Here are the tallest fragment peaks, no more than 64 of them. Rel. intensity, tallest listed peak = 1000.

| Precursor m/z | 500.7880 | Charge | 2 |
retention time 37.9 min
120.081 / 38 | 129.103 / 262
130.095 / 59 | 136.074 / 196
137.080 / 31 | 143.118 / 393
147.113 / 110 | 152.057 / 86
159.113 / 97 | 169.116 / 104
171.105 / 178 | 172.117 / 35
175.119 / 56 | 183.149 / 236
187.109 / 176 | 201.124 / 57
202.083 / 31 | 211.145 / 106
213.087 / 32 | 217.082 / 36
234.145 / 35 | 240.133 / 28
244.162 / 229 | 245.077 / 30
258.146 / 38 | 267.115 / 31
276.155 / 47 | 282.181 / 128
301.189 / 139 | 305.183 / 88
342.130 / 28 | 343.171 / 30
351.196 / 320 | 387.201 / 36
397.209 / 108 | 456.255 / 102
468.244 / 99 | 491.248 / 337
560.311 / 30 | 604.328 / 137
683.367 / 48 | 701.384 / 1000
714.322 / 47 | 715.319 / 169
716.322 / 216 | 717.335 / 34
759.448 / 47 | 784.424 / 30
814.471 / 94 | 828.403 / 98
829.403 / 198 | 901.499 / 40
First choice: VSIPIGEASK (confidence 0.99)
Modified residues: none | Chemical formula: C44H77N11O15 | Theoretical neutral mass: 999.5601 Da | Share of listed intensity explained: 55% | Backbone bonds with an ion: 8 of 9 | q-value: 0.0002 | Taxon: Brucella abortus | Measured neutral mass: 999.561 Da | Residues whose order the peaks leave open: G6-E7
Fragment assignments: 129.103 (y1-H2O), 147.113 (y1), 159.113 (a2), 183.149 (internal IP-CO), 187.109 (b2), 201.124 (internal SI), 211.145 (internal IP), 234.145 (y2), 282.181 (b3-H2O), 305.183 (y3), 351.196 (y7^2), 397.209 (internal PIGE), 468.244 (internal PIGEA), 491.248 (y5), 604.328 (y6), 683.367 (y7-H2O), 701.384 (y7), 814.471 (y8), 901.499 (y9)

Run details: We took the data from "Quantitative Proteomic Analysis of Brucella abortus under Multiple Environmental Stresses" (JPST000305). Origin (species): Brucella abortus. Conditions of this sample: strain: 104-M; material: cells. Peptides were generated by digestion with trypsin. These spectra were measured on Q Exactive.